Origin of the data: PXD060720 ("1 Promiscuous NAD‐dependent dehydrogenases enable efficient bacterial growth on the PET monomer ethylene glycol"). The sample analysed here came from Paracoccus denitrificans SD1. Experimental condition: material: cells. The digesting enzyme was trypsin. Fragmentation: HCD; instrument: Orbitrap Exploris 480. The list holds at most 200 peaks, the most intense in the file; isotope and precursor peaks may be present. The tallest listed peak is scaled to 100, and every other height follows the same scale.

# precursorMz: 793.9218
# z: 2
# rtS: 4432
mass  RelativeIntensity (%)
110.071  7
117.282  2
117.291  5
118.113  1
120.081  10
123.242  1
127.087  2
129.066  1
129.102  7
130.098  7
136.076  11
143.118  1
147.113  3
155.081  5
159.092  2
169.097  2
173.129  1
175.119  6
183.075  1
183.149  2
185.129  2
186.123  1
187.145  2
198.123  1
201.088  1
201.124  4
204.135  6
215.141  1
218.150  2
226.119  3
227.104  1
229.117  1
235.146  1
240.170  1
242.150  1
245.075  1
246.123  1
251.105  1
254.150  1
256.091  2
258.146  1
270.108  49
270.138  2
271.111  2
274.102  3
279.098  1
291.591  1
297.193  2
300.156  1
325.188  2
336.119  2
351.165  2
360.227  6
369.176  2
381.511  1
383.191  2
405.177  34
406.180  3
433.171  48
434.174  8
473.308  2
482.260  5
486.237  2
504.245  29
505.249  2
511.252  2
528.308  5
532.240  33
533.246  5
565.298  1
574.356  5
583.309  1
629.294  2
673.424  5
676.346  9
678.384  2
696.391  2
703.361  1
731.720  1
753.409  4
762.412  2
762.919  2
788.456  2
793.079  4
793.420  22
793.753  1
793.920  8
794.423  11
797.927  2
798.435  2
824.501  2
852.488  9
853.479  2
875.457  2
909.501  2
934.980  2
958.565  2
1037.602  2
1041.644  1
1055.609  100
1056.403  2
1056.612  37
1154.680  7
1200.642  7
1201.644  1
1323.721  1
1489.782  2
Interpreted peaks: 147.113 is y1+; 204.135 is y2+; 360.227 is y4+; 473.308 is y5+; 574.356 is y6+; 673.424 is y7+; 788.456 is y8+; 958.565 is y10+; 1055.609 is y11+; 528.308 is y11++; 1154.680 is y12+; 1489.782 is y15+; 155.081 is b2+; 270.108 is b3+; 433.171 is b4+; 532.240 is b5+; 629.294 is b6+; 129.102 is y1-H2O+; 186.123 is y2-H2O+; 1037.602 is y11-H2O+; 127.087 is a2+; 405.177 is a4+; 504.245 is a5+; 793.920 is precursor++; 173.129 is int. VT-CO; 187.145 is int. TL-CO; 201.124 is int. VT; 215.141 is int. TL; 229.117 is int. ID; 254.150 is int. VPG; 279.098 is int. DY; 336.119 is int. GDY; 383.191 is int. PGID; 482.260 is int. PGIDV; 583.309 is int. PGIDVT; 136.076 is imm(Y); 271.111 is b3+ iso1; 406.180 is a4+ iso1; 434.174 is b4+ iso1; 505.249 is a5+ iso1; 533.246 is b5+ iso1; 794.423 is precursor++ iso1; 1056.612 is y11+ iso1
Ranking:
1) PGDYVPGIDVTLGVGK [confident, 99%]
Modified residues: none
Elemental formula: C72H115N17O23
Monoisotopic mass: 1585.8352 Da
Mass error: -3.9 ppm
Share of listed intensity explained: 73%
Backbone bonds with an ion: 13 of 15
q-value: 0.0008
Source protein: Phenylalanine--tRNA ligase beta subunit (pheT, A1B4B0)